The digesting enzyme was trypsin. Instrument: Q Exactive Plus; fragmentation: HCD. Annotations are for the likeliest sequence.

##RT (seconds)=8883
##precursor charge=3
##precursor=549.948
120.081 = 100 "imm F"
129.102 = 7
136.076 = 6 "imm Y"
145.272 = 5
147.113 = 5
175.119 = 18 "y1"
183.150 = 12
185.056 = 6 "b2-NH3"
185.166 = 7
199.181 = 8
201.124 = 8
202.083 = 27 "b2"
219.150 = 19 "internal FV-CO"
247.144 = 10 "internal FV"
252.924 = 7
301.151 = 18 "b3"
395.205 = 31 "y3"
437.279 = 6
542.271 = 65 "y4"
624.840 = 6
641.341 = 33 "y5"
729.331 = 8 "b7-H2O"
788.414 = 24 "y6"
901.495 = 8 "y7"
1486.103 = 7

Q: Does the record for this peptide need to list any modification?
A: The answer is no.

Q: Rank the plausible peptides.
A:
* SNVIDSMLFVFGYR	0.99

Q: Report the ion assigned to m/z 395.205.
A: The peak at m/z 395.205 comes from y3, that is, the last 3 residues (GYR), charge 1+.